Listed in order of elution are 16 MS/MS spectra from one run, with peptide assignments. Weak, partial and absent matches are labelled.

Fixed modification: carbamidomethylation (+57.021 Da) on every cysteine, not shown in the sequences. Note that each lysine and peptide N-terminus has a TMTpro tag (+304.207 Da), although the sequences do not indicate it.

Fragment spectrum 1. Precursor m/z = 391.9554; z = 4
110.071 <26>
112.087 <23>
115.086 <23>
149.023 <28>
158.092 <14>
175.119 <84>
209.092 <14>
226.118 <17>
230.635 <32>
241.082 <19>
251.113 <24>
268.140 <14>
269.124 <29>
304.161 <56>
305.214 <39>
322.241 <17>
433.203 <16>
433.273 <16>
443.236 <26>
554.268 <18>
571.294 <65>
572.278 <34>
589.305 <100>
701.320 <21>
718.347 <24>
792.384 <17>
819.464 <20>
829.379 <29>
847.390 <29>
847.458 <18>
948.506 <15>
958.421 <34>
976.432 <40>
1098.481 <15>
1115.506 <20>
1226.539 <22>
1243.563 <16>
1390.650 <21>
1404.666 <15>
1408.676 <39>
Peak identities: y1 175.119; y2 304.161; y3^2 230.635; y4 589.305; y5 718.347; y6 847.390; y7 976.432; b1 433.273; b4 847.458; y1-NH3 158.092; y3-NH3 443.236; y4-H2O 571.294; y4-NH3 572.278; y5-NH3 701.320; y6-H2O 829.379; y7-H2O 958.421; y8-NH3 1115.506; a4 819.464; immonium R-NH3 112.087; cleaved tag 305.214
First choice: QREEEERER 0.99
Mods: only the fixed ones
Backbone bonds with an ion: 8 of 8
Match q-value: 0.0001
Protein's organism: Mus musculus
Order not fixed by the main ion series: none

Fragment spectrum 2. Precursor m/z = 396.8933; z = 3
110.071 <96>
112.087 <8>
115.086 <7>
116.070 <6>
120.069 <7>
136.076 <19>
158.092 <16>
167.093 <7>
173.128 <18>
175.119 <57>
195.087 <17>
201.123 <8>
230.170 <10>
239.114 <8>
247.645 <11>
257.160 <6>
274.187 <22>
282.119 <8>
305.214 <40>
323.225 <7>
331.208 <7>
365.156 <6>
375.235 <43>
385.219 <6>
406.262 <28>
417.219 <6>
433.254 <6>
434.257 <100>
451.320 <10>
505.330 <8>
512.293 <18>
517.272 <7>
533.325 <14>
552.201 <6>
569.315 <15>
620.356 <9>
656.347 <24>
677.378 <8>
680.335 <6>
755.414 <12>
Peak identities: y1 175.119; y2 274.187; y3 375.235; y4 512.293; y5 569.315; y6 656.347; y7 755.414; b1 434.257; b2 533.325; b3 620.356; b4 677.378; y1-NH3 158.092; y2-NH3 257.160; y4-H2O^2 247.645; a1 406.262; a2 505.330; int. GH-CO 167.093; int. TV-CO 173.128; int. GH 195.087; int. TV 201.123; int. HT 239.114; int. SGH 282.119; immonium H 110.071; immonium R-NH3 112.087; cleaved tag 305.214
First choice: EVSGHTVR 0.99
Mods: only the fixed ones
Backbone bonds with an ion: 7 of 7
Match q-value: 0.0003
Protein's organism: Mus musculus
Order not fixed by the main ion series: none

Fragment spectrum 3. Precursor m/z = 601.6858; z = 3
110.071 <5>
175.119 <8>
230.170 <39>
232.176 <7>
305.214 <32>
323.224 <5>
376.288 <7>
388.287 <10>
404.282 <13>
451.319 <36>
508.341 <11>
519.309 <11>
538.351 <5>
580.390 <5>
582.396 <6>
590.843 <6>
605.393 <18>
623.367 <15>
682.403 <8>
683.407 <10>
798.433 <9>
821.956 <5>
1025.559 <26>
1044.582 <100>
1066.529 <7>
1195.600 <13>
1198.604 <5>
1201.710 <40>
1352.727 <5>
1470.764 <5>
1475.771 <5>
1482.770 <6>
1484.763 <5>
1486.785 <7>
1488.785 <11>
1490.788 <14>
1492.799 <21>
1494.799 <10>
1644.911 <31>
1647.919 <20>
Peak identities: y1 451.319; y3 623.367; y8 1066.529; b6^2 590.843; b8 1352.727; cleaved tag 305.214
First choice: KGAAEDGDK 0.90
Mods: only the fixed ones
Backbone bonds with an ion: 3 of 8
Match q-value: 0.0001
Protein's organism: Mus musculus
Order not fixed by the main ion series: G2-D6, G7-D8

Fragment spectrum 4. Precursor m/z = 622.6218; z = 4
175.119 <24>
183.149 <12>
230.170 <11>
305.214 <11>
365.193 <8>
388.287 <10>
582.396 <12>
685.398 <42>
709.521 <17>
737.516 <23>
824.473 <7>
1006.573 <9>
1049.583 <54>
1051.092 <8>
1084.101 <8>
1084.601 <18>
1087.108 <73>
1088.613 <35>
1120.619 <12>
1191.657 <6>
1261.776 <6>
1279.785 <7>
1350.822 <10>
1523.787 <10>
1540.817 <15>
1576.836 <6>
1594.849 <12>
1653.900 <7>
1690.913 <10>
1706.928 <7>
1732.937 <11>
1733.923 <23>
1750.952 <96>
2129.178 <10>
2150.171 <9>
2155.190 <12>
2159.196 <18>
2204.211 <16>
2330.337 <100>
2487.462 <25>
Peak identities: y1 175.119; y6 685.398; y15 1540.817; y16 1653.900; y17 1750.952; b1 737.516; b7 1279.785; b8 1350.822; y7-NH3 824.473; y9-NH3 1049.583; y10-NH3 1120.619; y11-NH3 1191.657; y15-NH3 1523.787; y17-H2O 1732.937; y17-NH3 1733.923; b7-H2O 1261.776; a1 709.521; p 2487.462; cleaved tag 305.214
First choice: KPLGSSTAAPQRPIATQR 0.90
Mods: only the fixed ones
Backbone bonds with an ion: 7 of 17
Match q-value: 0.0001
Protein's organism: Mus musculus
Order not fixed by the main ion series: G4-T7, A9-R12, P13-Q17

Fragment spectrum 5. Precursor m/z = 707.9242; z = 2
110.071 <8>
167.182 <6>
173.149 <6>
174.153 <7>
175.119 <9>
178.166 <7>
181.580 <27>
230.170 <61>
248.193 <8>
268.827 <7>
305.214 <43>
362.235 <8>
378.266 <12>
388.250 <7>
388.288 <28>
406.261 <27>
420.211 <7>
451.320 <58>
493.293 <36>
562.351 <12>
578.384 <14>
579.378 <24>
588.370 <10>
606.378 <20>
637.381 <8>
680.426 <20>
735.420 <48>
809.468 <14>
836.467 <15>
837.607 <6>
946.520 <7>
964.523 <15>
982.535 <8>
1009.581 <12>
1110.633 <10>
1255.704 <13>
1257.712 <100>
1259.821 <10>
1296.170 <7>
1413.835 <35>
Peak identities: y1 451.320; y2 579.378; y3 680.426; y4 809.468; y6 1009.581; b1 406.261; b2 493.293; b3 606.378; b4 735.420; b5 836.467; b6 964.523; y2-NH3 562.351; b3-H2O 588.370; b6-H2O 946.520; a1 378.266; a3 578.384; cleaved tag 305.214
First choice: TSLETQK 0.99
Mods: only the fixed ones
Backbone bonds with an ion: 6 of 6
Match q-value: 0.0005
Order not fixed by the main ion series: none

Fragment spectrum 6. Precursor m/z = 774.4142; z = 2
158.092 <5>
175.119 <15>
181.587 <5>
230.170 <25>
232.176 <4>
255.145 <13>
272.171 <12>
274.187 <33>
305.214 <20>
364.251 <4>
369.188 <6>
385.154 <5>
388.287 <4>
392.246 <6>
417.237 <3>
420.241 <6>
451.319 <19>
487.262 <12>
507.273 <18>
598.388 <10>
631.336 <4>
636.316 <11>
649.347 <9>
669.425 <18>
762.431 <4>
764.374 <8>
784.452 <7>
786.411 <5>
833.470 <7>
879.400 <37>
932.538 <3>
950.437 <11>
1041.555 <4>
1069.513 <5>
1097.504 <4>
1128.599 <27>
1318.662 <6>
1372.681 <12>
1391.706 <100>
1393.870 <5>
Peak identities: y1 451.319; y2 598.388; y3 669.425; y4 784.452; y6 1041.555; b1 392.246; b2 507.273; b3 636.316; b4 764.374; b5 879.400; b6 950.437; b7 1097.504; a1 364.251; a7 1069.513; cleaved tag 305.214
First choice: SDEQDAFK 0.99
Mods: only the fixed ones
Backbone bonds with an ion: 7 of 7
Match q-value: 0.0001
Protein's organism: Mus musculus
Order not fixed by the main ion series: none
Further peaks fit a co-eluting peptide: DGATLAVETNPR/2 at m/z 774.42, with y1 175.119; y2 272.171; y4 487.262; b4 649.347; b5 762.431; y7 786.411; b6 833.470; b7 932.538; y11 1128.599

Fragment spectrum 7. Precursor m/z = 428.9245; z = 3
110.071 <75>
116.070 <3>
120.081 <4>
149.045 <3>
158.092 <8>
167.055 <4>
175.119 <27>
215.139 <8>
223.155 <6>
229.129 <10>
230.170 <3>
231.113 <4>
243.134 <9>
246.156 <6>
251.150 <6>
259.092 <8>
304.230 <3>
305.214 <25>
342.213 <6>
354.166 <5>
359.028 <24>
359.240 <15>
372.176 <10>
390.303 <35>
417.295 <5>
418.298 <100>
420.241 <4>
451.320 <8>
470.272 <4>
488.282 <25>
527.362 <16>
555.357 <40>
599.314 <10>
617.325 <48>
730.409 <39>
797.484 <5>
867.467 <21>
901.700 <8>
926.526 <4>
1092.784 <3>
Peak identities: y1 175.119; y2 246.156; y3 359.240; y4 488.282; y5 617.325; y6 730.409; y7 867.467; b1 418.298; b2 555.357; b4 797.484; b5 926.526; y1-NH3 158.092; y2-NH3 229.129; y3-NH3 342.213; y4-H2O 470.272; y5-H2O 599.314; a1 390.303; a2 527.362; int. LE-CO 215.139; int. HL-CO 223.155; int. LE 243.134; int. HL 251.150; int. EE 259.092; int. LEE-H2O 354.166; int. LEE 372.176; immonium H 110.071; cleaved tag 305.214
First choice: IHLEELAR 0.99
Mods: only the fixed ones
Backbone bonds with an ion: 7 of 7
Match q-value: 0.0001
Protein's organism: Mus musculus
Order not fixed by the main ion series: none

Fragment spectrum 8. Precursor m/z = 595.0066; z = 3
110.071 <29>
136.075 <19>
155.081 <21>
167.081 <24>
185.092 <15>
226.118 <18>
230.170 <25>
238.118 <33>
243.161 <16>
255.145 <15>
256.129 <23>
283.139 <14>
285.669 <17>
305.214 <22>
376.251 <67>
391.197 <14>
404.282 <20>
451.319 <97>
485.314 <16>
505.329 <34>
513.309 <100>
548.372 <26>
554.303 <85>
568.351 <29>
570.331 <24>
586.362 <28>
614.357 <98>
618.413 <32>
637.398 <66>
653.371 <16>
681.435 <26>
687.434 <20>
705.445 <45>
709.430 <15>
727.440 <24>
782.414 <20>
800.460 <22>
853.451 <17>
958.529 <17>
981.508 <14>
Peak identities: y5 554.303; y6 653.371; y7 782.414; y8 853.451; y10 981.508; b1 404.282; b2 505.329; b3 618.413; b4 705.445; y2-NH3 255.145; b4-H2O 687.434; int. PGA 226.118; int. PGQ 283.139; cleaved tag 305.214
First choice: VTISPGAAEVPGQPR 0.99
Mods: only the fixed ones
Backbone bonds with an ion: 9 of 14
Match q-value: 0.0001
Protein's organism: Mus musculus
Order not fixed by the main ion series: G6-A7, P11-R15

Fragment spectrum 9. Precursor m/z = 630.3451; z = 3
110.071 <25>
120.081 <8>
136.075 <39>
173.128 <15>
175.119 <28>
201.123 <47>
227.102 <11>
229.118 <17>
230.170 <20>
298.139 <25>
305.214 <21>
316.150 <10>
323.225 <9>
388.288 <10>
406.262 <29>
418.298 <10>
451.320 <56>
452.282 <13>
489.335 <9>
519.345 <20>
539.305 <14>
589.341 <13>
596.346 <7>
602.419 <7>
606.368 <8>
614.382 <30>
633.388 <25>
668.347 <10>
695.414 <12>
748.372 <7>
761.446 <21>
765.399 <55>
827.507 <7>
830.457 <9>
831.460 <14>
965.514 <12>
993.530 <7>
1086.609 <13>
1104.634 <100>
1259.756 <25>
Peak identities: y1 175.119; y4 539.305; y5 668.347; y6 765.399; y8 965.514; b1 406.262; b2 519.345; b3 633.388; b4 761.446; y6-NH3 748.372; b6-H2O 993.530; immonium H 110.071; immonium Y 136.075; cleaved tag 305.214
First choice: TLNQYSIPEINHR 0.99
Mods: only the fixed ones
Backbone bonds with an ion: 9 of 12
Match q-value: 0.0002
Protein's organism: Mus musculus
Order not fixed by the main ion series: S6-I7, I10-H12

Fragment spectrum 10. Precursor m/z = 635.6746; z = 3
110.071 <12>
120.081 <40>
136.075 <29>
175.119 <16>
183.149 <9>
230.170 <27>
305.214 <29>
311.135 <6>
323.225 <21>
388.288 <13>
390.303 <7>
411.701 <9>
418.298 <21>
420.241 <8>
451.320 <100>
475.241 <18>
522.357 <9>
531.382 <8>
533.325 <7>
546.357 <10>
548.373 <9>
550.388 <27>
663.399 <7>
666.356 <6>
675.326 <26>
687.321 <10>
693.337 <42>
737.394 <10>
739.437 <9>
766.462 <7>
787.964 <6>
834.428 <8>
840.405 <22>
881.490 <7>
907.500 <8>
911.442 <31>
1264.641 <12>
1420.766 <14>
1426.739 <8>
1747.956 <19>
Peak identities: y1 451.320; y2 550.388; y4 766.462; y5 881.490; b1 420.241; b4 693.337; b5 840.405; b6 911.442; b4-H2O 675.326; immonium F 120.081; cleaved tag 305.214
First choice: DDGTFALDSEVK 0.99
Mods: only the fixed ones
Backbone bonds with an ion: 8 of 11
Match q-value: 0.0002
Order not fixed by the main ion series: D2-T4, S9-E10

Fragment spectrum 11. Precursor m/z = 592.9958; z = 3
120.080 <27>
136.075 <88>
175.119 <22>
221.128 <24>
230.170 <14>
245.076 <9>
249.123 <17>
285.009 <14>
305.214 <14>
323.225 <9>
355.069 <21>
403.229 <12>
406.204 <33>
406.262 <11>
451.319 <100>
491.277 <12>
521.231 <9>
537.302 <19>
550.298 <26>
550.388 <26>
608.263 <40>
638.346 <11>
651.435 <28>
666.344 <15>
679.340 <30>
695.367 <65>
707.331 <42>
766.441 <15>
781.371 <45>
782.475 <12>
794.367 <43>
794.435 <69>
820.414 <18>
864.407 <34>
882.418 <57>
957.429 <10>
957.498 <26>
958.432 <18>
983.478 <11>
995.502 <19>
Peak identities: y1 451.319; y2 550.388; y3 651.435; y4 782.475; b1 406.262; b2 537.302; b3 666.344; b4 781.371; b5 882.418; b6 995.502; b5-H2O 864.407; a3 638.346; cleaved tag 305.214
First choice: TMEDTLMTVK 0.99
Mods: only the fixed ones
Backbone bonds with an ion: 9 of 9
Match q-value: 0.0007
Protein's organism: Mus musculus
Order not fixed by the main ion series: none

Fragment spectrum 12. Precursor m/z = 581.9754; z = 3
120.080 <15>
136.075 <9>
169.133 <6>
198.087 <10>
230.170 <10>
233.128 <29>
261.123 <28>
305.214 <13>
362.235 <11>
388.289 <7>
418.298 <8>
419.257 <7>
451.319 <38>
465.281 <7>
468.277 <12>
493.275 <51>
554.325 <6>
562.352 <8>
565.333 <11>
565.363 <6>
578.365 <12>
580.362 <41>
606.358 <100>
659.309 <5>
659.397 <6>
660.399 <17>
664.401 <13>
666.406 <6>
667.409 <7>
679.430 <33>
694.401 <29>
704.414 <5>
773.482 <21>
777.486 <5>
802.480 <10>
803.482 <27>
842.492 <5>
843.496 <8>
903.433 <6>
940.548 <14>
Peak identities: b1 418.298; b2 565.333; b3 664.401; b4 777.486; y6-CH4SO 659.309; y8-CH4SO 903.433; cleaved tag 305.214
First choice: IM[Oxidation]VLMLTGDM[Oxidation]QR 0.50; else IM[Oxidation]VLM[Oxidation]LTGDMQR 0.40
The peaks do not settle the modification site.
Protein's organism: Mus musculus

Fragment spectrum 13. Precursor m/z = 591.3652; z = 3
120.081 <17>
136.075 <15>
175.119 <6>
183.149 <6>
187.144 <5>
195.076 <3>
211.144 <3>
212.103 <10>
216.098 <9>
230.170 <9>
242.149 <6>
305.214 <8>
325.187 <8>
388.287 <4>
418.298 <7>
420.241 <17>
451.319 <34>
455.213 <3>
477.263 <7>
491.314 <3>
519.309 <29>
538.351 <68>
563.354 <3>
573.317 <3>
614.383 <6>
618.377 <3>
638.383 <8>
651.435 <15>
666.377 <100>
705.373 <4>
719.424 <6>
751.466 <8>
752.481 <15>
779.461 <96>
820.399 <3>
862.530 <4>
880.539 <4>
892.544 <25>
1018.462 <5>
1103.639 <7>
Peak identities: y1 451.319; y2 538.351; y3 651.435; y4 752.481; y5 880.539; b1 420.241; b2 519.309; b3 666.377; b4 779.461; b5 892.544; y5-H2O 862.530; b7-H2O 1103.639; a2 491.314; a3 638.383; a4 751.466; int. IQ 242.149; immonium F 120.081; cleaved tag 305.214
First choice: DVFIIQTISK 0.99
Mods: only the fixed ones
Backbone bonds with an ion: 9 of 9
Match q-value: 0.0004
Protein's organism: Mus musculus
Order not fixed by the main ion series: none

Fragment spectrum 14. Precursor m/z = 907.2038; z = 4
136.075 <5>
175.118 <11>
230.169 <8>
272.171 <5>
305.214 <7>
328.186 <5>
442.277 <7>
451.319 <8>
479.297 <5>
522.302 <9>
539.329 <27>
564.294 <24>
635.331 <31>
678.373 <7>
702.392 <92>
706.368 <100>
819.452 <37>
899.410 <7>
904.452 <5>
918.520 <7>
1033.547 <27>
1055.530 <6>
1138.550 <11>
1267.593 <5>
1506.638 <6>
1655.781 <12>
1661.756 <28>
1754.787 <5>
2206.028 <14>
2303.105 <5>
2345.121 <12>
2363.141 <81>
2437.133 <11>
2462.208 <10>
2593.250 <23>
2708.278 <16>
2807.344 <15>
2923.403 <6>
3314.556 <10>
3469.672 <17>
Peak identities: y1 175.118; y4 442.277; y20 2593.250; y21 2708.278; y22 2807.344; b3 564.294; b4 635.331; b5 706.368; b6 819.452; b7 918.520; b8 1033.547; a5 678.373; int. IVD 328.186; immonium Y 136.075; cleaved tag 305.214
First choice: SGDAAIVDM[Oxidation]VPGKPM[Oxidation]CVESFSDYSPLGR 0.65; else SGDAAIVDMVP[Oxidation]GKPM[Oxidation]CVESFSDYSPLGR 0.20
The peaks do not settle the modification site.
Protein's organism: Mus musculus

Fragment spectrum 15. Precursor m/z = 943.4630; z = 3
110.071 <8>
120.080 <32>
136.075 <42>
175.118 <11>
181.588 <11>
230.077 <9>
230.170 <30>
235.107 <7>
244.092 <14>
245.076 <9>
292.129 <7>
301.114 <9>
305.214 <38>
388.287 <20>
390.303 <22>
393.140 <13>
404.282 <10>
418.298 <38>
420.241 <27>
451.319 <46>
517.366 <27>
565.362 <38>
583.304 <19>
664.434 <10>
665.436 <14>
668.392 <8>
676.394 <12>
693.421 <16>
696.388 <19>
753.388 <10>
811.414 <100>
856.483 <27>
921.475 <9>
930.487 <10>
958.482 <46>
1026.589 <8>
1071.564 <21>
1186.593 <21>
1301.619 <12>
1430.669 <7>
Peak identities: y1 451.319; y2 565.362; y3 693.421; y4 856.483; y6 1026.589; b1 420.241; b2 583.304; b3 696.388; b4 811.414; b5 958.482; b6 1071.564; b7 1186.593; b8 1301.619; b9 1430.669; y3-NH3 676.394; a3 668.392; a5 930.487; int. DQ 244.092; int. DE 245.076; int. YQ 292.129; int. DQG 301.114; immonium F 120.080; immonium Y 136.075; cleaved tag 305.214
First choice: DYLDFLDDEEDQGIYQNK 0.99
Mods: only the fixed ones
Backbone bonds with an ion: 14 of 17
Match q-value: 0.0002
Protein's organism: Mus musculus
Order not fixed by the main ion series: E10-Q12, G13-I14

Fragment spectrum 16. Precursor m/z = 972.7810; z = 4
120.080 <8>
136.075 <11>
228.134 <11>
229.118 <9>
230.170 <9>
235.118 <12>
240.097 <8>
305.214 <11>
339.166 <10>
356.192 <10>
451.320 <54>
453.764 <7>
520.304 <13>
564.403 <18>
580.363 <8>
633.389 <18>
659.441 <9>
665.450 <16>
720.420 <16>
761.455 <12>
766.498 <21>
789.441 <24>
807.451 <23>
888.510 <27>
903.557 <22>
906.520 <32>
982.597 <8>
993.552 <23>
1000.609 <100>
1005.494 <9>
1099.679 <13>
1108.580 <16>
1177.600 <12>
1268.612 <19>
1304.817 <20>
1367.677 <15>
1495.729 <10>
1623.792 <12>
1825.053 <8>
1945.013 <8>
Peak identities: y1 451.320; y2 564.403; y3 665.450; y4 766.498; y5 903.557; y6 1000.609; y7 1099.679; y13 1825.053; b2 520.304; b3 633.389; b4 720.420; b5 807.451; b6 906.520; b7 993.552; b8 1108.580; b9 1268.612; b10 1367.677; b11 1495.729; b12 1623.792; y6-H2O 982.597; b5-H2O 789.441; b6-H2O 888.510; int. NL 228.134; int. VE 229.118; int. PH 235.118; int. VQQ 356.192; cleaved tag 305.214
First choice: TNLSSVSDCVQQVVELLQEQNIVPHTTIK 0.99
Mods: only the fixed ones
Backbone bonds with an ion: 19 of 28
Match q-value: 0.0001
Order not fixed by the main ion series: T1-N2, V13-L16, L17-I22

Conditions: The sample originates from Mus musculus. Recorded for this sample: material: chondrocytes; extract: total protein (unenriched); fraction: 04. The protease here was trypsin. Tandem mass spectra were obtained on Orbitrap Fusion Lumos.